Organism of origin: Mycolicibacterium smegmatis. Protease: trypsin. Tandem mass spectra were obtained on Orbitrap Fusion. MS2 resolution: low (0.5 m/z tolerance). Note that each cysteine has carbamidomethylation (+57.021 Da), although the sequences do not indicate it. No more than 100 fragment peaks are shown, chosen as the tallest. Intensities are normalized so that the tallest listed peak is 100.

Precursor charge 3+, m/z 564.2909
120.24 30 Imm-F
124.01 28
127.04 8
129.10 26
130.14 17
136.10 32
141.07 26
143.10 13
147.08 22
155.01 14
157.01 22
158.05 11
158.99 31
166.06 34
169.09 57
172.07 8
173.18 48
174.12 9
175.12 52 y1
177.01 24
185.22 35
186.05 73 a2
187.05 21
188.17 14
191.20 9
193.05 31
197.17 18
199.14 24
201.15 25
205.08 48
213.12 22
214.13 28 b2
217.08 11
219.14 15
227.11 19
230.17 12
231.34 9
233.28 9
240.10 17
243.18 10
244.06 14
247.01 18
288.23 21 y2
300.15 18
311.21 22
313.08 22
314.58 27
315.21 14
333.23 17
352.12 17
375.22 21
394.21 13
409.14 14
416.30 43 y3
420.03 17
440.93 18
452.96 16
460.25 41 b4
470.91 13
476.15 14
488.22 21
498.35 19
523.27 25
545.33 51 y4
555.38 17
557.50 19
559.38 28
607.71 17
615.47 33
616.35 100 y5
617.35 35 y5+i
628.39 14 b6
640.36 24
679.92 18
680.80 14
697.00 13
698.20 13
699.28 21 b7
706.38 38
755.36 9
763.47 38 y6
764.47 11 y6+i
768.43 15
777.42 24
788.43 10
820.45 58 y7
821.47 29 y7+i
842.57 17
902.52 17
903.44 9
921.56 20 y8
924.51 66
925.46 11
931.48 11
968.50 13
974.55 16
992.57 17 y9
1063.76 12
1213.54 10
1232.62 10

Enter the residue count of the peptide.
16 residues.

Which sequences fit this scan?
NVVM(+15.99)PAAATGFAEQLR, very strong, 99%

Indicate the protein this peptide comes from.
Amidinotransferase (MSMEI_1379, I7FY62), residues 259 to 274 (other genes whose proteins hold it: 1).